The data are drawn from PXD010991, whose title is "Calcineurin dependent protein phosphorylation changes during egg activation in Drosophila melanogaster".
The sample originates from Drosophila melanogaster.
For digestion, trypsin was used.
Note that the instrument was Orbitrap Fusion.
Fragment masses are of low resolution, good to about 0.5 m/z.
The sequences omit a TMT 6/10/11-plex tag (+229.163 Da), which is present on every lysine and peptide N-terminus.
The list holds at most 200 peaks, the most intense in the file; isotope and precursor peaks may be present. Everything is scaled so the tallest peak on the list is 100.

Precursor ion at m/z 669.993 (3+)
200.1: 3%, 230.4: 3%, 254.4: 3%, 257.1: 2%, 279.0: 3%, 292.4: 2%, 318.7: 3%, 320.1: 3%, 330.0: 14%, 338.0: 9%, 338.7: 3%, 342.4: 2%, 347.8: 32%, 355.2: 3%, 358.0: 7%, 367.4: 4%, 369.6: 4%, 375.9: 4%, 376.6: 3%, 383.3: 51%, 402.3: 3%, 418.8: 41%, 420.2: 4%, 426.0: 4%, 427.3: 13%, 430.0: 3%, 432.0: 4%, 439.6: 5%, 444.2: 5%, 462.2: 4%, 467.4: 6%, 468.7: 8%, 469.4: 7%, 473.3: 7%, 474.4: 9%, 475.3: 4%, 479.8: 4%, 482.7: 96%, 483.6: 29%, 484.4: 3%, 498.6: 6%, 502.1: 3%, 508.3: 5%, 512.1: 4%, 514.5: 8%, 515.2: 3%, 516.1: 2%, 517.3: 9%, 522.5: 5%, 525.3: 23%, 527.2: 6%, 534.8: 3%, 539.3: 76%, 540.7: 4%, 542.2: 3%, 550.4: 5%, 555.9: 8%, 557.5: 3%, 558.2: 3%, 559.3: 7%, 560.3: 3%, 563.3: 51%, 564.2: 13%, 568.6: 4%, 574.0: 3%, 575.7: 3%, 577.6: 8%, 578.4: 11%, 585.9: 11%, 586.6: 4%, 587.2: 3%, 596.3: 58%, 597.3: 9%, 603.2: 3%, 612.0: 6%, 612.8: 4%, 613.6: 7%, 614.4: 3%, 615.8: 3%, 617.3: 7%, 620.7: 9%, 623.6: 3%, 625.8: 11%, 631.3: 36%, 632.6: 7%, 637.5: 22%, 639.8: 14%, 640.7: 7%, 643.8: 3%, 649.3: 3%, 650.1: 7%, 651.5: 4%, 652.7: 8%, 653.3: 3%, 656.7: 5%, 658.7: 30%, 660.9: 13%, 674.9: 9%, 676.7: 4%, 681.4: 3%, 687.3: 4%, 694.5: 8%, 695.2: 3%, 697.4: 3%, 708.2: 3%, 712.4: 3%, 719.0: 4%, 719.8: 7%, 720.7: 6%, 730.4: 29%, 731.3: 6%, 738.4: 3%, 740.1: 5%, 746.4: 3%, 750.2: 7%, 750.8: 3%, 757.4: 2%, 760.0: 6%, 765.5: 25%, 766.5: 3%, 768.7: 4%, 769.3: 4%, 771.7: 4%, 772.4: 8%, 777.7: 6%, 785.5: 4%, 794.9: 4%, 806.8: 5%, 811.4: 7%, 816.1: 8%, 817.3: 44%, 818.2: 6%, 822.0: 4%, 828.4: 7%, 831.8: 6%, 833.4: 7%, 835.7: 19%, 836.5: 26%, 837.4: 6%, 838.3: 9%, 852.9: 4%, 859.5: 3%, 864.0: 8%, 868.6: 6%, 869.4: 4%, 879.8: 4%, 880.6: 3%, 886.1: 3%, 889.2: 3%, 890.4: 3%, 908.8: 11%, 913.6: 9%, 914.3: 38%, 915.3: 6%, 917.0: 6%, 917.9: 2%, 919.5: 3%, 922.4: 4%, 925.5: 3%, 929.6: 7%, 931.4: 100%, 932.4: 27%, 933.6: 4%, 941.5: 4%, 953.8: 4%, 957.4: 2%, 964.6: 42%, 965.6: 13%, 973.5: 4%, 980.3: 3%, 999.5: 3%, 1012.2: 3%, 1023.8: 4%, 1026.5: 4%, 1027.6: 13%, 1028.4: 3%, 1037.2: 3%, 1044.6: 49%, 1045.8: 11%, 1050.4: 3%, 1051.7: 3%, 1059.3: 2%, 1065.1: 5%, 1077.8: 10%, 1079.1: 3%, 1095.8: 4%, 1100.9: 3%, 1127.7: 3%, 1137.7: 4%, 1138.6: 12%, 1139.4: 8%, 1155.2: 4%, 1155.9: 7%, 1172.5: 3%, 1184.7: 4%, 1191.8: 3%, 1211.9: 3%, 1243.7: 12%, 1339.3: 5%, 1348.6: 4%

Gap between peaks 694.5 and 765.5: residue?
A residue mass of 71.0, that of alanine (A), matches the observed gap of 71.0.

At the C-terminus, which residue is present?
The residue is arginine (R).

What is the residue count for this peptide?
15 residues long.

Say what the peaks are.
ion	m/z
y4	563.3
y5 +S[+79.9663]	730.4
y6 +S	817.3
y7 +N	931.4
y8 +L	1044.6
y9 +Q	1172.5
y10 +A	1243.7
b4	694.5
b4++	347.8
b5 +A	765.5
b5++	383.3
b6 +A	836.5
b6++	418.8
b7 +Q	964.6
b7++	482.7
b8 +L	1077.8
b8++	539.3
b9++ +N	596.3
b10++ +S	639.8
prec-H3PO4+++	637.5
y4 M+1	564.2
y5 M+1	731.3
b5 M+1	766.5
y6 M+1	818.2
b6 M+1	837.4
y7 M+1	932.4
b7 M+1	965.6
y8 M+1	1045.8

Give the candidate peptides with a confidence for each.
HQQAAAQLNSS[+79.9663]PQYR - very high